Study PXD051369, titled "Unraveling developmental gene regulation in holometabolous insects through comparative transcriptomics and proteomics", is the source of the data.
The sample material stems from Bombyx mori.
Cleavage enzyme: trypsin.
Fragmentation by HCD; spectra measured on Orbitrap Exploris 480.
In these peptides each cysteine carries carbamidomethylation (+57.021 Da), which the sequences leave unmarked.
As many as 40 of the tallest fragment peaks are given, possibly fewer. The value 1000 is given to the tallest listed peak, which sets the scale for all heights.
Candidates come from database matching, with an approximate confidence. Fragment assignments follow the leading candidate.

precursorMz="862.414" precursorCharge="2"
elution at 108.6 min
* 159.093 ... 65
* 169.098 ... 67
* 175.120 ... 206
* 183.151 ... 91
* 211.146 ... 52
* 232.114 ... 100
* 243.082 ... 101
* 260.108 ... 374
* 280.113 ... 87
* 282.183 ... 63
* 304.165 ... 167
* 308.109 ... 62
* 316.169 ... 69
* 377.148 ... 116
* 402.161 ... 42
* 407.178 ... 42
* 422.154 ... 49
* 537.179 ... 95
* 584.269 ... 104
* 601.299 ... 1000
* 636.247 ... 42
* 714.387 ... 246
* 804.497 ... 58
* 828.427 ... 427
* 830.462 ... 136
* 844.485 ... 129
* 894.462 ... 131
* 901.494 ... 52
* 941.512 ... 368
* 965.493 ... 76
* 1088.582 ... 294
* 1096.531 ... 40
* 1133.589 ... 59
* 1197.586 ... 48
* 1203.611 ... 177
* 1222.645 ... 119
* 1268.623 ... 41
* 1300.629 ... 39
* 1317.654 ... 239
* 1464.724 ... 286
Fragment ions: y1 175.12; y2 304.17; y5 601.30; y6 714.39; y7 828.43; y8 941.51; y9 1088.58; y10 1203.61; y11 1317.65; y12 1464.72; b2 260.11; b3 407.18; b5 636.25; y5-NH3 584.27; y11-NH3 1300.63; a2 232.11; internal PA 169.10; internal IP-CO 183.15; internal IP 211.15; internal CF-CO 280.11; internal IPA 282.18; internal CF 308.11; internal FND 377.15; internal CFN 422.15; internal CFND 537.18
Sequences that fit:
#1 VCFNDFLNIPAEER [99%]
Modifications: only the fixed ones | Molecular formula: C76H114N20O24S | Protein's organism: Bombyx mori | Measured neutral mass: 1722.813 Da